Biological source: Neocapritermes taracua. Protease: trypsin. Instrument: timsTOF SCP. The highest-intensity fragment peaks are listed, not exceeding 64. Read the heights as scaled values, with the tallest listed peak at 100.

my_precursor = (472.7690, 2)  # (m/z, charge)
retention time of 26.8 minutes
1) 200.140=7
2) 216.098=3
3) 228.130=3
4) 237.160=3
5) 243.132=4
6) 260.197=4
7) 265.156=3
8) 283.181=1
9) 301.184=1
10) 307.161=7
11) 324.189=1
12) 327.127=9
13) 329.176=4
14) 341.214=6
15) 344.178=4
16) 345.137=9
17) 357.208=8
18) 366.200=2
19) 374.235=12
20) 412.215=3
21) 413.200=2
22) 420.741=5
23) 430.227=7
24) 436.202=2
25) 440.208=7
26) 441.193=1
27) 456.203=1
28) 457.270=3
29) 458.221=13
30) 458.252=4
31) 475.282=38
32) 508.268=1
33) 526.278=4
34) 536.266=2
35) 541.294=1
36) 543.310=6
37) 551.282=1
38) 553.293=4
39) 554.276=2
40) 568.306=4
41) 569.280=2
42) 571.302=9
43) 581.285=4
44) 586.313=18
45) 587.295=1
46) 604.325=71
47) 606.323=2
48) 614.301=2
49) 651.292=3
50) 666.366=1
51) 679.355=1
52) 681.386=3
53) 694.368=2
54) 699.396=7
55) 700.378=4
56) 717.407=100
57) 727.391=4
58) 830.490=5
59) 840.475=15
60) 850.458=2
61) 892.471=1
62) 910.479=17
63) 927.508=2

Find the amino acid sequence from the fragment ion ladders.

Since the precursor at m/z 472.7690 has charge 2+, its neutral mass is 943.523 Da.

y series, read from the C-terminus, starting from water plus a proton (19.018):
y2 260.197: +241.179 = tentatively K + L/I, order unknown
y3 374.235: +114.038 = N
y4 475.282: +101.047 = T
y5 604.325: +129.043 = E
y6 717.407: +113.082 = L/I
y7 830.490: +113.083 = L/I
What remains between the final y ion and the whole peptide (MH+)? 114.04 = N

b ions: N-terminus first, starting mass one proton (1.007):
b2 228.130: +227.123 = tentatively A + R, or L/I + N, or Q + V, order unknown
b3 341.214: +113.084 = L/I
b5 571.302: +230.088 = tentatively E + T, order unknown
Going from the last b ion to the whole peptide (MH+ minus water): 355.22 = residues not identified by this step

Reading, N- to C-terminus: NLLETN<gap 241.179> (unresolved stretches are given as masses). Leu and Ile weigh the same, so both are written L.

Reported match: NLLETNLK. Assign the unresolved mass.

Gap 241.179 -> LK (241.179)
Peptide mass: 943.534 Da (calculated).

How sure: very strong
Annotated peaks: 717.407 -> y6 | 604.325 -> y5 | 475.282 -> y4 | 586.313 -> y5-H2O | 458.221 -> int(LETN) | 374.235 -> y3 | 327.127 -> int(ETN-H2O) | 345.137 -> int(ETN) | 571.302 -> b5 | 357.208 -> y3-NH3 | 200.140 -> a2 | 699.396 -> y6-H2O | 341.214 -> b3 | 543.310 -> a5 | 830.490 -> y7 | 553.293 -> b5-H2O | 260.197 -> y2 | 344.178 -> int(LET) | 329.176 -> int(TNL) | 243.132 -> int(LE) | 458.252 -> y4-NH3 | 700.378 -> y6-NH3 | 457.270 -> y4-H2O | 228.130 -> b2 | 554.276 -> b5-NH3 | 324.189 -> b3-NH3 | 587.295 -> y5-NH3